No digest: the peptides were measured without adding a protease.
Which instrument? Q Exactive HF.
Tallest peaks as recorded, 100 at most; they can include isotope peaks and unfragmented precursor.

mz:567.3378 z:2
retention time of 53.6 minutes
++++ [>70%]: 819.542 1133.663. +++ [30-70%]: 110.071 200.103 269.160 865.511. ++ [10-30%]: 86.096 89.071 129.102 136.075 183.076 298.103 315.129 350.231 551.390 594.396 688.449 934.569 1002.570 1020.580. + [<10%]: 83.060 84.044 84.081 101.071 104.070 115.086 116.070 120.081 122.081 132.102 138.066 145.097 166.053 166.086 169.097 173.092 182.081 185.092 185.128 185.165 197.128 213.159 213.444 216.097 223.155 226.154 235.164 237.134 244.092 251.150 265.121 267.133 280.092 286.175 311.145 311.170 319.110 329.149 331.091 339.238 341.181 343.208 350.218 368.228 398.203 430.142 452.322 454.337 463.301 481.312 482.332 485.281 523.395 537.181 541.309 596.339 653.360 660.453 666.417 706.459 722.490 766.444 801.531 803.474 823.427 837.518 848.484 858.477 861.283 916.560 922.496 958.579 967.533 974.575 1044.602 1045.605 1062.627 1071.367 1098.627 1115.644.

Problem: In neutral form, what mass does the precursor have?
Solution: 1132.661 Da, from (m/z − 1.00728) × 2.

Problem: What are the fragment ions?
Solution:
m/z 819.54: y7
m/z 1133.66: parent
m/z 110.07: immonium H
m/z 269.16: y2
m/z 865.51: b8
m/z 200.10: b2
m/z 551.39: internal PKLLV
m/z 315.13: b3
m/z 1002.57: b9
m/z 86.10: immonium L/I
m/z 934.57: y8
m/z 183.08: b2-NH3
m/z 688.45: internal PKLLVH
m/z 594.40: y5
m/z 298.10: b3-NH3
m/z 226.15: internal PK
m/z 251.15: y2-H2O
m/z 244.09: internal QD
m/z 368.23: y3
m/z 766.44: b7
m/z 84.08: immonium K-NH3
m/z 481.31: y4
m/z 974.58: a9
m/z 722.49: y6
m/z 185.17: internal LV-CO
m/z 213.16: internal LV
m/z 452.32: internal PKLL
m/z 1062.63: y9
m/z 237.13: internal VH
m/z 132.10: y1
m/z 653.36: b6
m/z 454.34: internal KLLV
m/z 916.56: y8-H2O
m/z 848.48: b8-NH3
m/z 341.18: internal DPK
m/z 339.24: internal PKL
m/z 837.52: a8
m/z 84.04: immonium Q-NH3
m/z 350.22: y3-H2O
m/z 463.30: y4-H2O
m/z 216.10: internal QD-CO
m/z 101.07: immonium Q

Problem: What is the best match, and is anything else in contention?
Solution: AQDPKLLVHL
Match probability: 99%

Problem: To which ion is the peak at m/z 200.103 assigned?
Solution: The peak at m/z 200.103 belongs to b2, i.e. the first 2 residues (AQ), charge 1+.

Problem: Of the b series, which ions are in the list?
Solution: b2, b3, b6, b7, b8 and b9.

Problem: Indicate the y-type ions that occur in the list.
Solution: y1, y2, y3, y4, y5, y6, y7, y8 and y9.